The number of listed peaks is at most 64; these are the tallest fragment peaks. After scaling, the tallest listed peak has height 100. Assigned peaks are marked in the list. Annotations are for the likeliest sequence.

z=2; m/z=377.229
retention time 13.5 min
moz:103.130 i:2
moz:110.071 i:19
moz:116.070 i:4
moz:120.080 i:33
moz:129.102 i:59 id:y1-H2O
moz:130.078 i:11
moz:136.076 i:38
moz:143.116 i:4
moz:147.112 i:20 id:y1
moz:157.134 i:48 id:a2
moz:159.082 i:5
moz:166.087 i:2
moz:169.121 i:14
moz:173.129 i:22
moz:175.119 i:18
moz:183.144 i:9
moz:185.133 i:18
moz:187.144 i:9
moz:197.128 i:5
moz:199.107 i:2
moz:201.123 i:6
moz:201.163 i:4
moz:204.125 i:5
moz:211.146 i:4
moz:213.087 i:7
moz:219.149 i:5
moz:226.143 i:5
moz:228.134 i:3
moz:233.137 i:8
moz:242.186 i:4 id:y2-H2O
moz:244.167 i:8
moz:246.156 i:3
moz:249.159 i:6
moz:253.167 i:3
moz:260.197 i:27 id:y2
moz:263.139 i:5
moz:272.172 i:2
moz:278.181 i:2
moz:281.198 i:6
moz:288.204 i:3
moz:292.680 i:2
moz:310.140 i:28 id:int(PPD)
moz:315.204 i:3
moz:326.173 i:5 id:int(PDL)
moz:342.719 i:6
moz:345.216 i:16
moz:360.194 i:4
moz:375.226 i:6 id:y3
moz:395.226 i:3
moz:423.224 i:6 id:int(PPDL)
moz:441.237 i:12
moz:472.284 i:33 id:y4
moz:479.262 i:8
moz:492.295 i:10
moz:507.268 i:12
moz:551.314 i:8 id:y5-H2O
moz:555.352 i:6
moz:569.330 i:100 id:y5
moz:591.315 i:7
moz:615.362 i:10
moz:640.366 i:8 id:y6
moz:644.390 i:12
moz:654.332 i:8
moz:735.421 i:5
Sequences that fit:
1. LAPPDLK - 99%
Modified residues: none
Explained intensity: 45%
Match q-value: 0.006
Measured neutral mass: 752.443 Da
Stretches of unproven order: none

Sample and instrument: The proteins underwent trypsin digestion.